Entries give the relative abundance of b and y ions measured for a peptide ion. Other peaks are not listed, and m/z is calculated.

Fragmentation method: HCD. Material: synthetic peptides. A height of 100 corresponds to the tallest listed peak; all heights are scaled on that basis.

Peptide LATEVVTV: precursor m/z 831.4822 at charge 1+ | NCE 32
(118.086 2) y1
(185.128 25) b2
(219.134 23) y2
(286.176 38) b3
(318.202 6) y3
(415.219 100) b4
(514.287 92) b5
(613.356 16) b6
(714.403 6) b7

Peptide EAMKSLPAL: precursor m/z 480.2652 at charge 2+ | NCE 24
(132.102 97) y1
(201.087 13) b2
(203.139 20) y2
(300.192 100) y3
(332.127 1) b3
(379.199 10) b7++
(380.225 3) y7++
(413.276 3) y4
(414.718 6) b8++
(660.339 27) b6
(757.391 3) b7
(759.443 27) y7
(828.428 39) b8
(830.480 4) y8

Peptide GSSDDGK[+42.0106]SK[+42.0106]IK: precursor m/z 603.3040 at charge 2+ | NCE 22
(145.061 13) b2
(147.113 41) y1
(232.093 3) b3
(260.197 21) y2
(347.120 16) b4
(430.248 4) y7++
(430.302 15) y3
(462.147 25) b5
(487.761 12) y8++
(517.334 69) y4
(519.168 3) b6
(531.277 100) y9++
(574.793 13) y10++
(687.440 15) y5
(689.274 17) b7
(744.461 58) y6
(776.306 3) b8
(859.488 42) y7
(946.411 8) b9
(974.515 30) y8
(1059.495 24) b10
(1061.547 16) y9

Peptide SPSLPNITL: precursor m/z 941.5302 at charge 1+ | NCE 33
(185.092 28) b2
(233.150 10) y2
(272.124 44) b3
(346.234 5) y3
(385.208 22) b4
(460.277 4) y4
(482.261 3) b5
(557.329 100) y5
(596.304 18) b6
(670.413 6) y6
(709.388 14) b7
(810.436 3) b8
(854.498 2) y8

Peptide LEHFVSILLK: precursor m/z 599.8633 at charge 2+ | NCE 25
(147.113 11) y1
(243.134 9) b2
(260.197 8) y2
(373.281 4) y3
(380.193 15) b3
(470.269 1) b8++
(478.800 100) y8++
(527.261 5) b4
(543.321 9) y9++
(573.397 7) y5
(626.330 5) b5
(672.465 11) y6
(713.362 4) b6
(819.534 22) y7
(826.446 4) b7
(939.530 8) b8
(956.593 9) y8
(1052.614 4) b9

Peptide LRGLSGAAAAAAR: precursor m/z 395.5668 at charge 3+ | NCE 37
(175.119 53) y1
(194.619 2) y4++
(230.137 3) y5++
(246.156 17) y2
(270.192 7) b2
(317.193 55) y3
(327.214 4) b3
(328.198 2) b7++
(388.230 100) y4
(440.298 4) b4
(459.267 72) y5
(527.330 4) b5
(530.305 29) y6
(584.352 52) b6
(601.342 2) y7
(655.389 56) b7
(658.363 2) y8
(726.426 25) b8
(797.463 4) b9

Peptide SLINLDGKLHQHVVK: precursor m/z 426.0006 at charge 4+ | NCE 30
(147.113 33) y1
(173.128 100) y3++
(201.123 21) b2
(241.658 1) y4++
(246.181 11) y2
(314.207 1) b3
(345.250 4) y3
(349.214 5) y9+++
(374.217 2) y6++
(407.231 2) b11+++
(425.251 1) y11+++
(430.759 1) y7++
(463.265 2) y12+++
(482.309 5) y4
(500.960 4) y13+++
(523.317 20) y9++
(580.830 26) y10++
(610.367 6) y5
(637.372 23) y11++
(694.394 36) y12++
(747.426 8) y6
(860.510 6) y7